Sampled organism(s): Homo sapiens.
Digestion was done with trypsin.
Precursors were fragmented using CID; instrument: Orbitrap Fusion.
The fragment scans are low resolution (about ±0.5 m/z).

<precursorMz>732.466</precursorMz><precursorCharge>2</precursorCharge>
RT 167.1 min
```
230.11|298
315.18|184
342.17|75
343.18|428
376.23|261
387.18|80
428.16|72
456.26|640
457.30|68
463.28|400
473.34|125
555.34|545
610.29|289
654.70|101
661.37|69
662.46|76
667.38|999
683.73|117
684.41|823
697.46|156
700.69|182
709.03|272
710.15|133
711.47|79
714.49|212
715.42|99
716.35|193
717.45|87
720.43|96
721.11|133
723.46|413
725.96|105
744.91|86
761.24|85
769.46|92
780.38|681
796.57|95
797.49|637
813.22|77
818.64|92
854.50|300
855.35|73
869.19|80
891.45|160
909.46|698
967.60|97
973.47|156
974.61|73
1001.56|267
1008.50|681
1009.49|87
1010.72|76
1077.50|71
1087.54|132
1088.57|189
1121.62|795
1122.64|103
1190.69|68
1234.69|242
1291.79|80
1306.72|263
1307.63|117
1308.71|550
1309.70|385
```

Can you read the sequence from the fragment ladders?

The precursor sits at m/z 732.466 with charge 2+, so the neutral mass is 1462.917 Da.

y-ion ladder, read starting at the C-terminus, from H2O plus a proton (19.018):
y1 376.23: +357.21 = K(+229.16)
y2 463.28: +87.05 = S
y3 610.29: +147.01 = F
y4 667.38: +57.09 = G
y5 780.38: +113.00 = L/I
y6 909.46: +129.08 = E
y7 1008.50: +99.04 = V
y8 1121.62: +113.12 = L/I
From: last y ion; to: whole peptide (MH+); difference: 342.30 = L/I with the terminal +229.16

The b series is read from the N-terminus and starts from a proton (1.007):
b1 343.18: +342.17 = L/I with the terminal +229.16
b2 456.26: +113.08 = L/I
b3 555.34: +99.08 = V
b4 684.41: +129.07 = E
b5 797.49: +113.08 = L/I
b6 854.50: +57.01 = G
b7 1001.56: +147.06 = F
b8 1088.57: +87.01 = S
Step from the last b ion to MH+ less water: 357.34 = K(+229.16)

It matches (tmt)-LLVELGFSK(tmt), which is 1462.916 Da by calculation. These steps cannot tell L from I.

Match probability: 0.99
Fragment annotation: y1+ at 376.23; y2+ at 463.28; y3+ at 610.29; y4+ at 667.38; y5+ at 780.38; y6+ at 909.46; y7+ at 1008.50; y8+ at 1121.62; b1+ at 343.18; b2+ at 456.26; b3+ at 555.34; b4+ at 684.41; b5+ at 797.49; b6+ at 854.50; b7+ at 1001.56; b8+ at 1088.57; y6-H2O+ at 891.45; a1+ at 315.18; a2+ at 428.16; a5+ at 769.46; parent-H2O++ at 723.46; b2+ M+1 at 457.30; b6+ M+1 at 855.35; y7+ M+1 at 1009.49; y8+ M+1 at 1122.64